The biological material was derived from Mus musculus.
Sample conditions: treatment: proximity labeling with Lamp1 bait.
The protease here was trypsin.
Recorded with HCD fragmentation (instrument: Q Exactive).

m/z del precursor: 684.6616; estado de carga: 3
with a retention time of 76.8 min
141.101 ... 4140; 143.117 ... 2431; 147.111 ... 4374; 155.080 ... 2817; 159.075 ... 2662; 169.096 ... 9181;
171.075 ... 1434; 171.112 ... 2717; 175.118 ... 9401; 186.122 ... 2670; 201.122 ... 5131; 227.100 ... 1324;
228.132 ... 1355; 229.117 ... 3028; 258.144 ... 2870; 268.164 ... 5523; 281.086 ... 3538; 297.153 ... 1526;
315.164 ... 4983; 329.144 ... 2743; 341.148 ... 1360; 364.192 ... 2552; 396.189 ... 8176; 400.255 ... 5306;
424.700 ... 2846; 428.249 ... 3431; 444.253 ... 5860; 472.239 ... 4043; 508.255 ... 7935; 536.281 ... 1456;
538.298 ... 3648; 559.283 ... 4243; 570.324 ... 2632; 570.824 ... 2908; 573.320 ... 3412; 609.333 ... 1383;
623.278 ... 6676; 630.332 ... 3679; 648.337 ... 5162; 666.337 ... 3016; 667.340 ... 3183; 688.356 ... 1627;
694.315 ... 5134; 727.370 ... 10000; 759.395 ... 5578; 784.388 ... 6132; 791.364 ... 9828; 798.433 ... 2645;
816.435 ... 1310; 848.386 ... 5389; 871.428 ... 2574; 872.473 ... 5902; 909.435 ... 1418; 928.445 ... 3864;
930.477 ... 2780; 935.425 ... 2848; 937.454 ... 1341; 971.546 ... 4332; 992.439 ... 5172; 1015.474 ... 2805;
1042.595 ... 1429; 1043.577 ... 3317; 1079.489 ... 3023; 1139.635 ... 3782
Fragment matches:
175.118	y1
508.255	y4
623.278	y5
694.315	y6
791.364	y7
396.189	y7^2+
848.386	y8
424.700	y8^2+
935.425	y9
992.439	y10
1079.489	y11
258.144	b3
315.164	b4
428.249	b5
444.253	y4-CH4SO
559.283	y5-CH4SO
727.370	y7-CH4SO
364.192	y7-CH4SO^2+
784.388	y8-CH4SO
871.428	y9-CH4SO
928.445	y10-CH4SO
1015.474	y11-CH4SO
297.153	b4-H2O
538.298	b7-H2O
609.333	b8-H2O
400.255	a5
228.132	GLG internal
ID: SGLGLGAASASTSGSGPADSVM[Oxidation]R, secure
Mods: oxidation on M22
Formula: C81H138N26O34S
Theoretical neutral mass: 2050.9589 Da
Explained intensity: 52%
Bonds covered: 12 of 22
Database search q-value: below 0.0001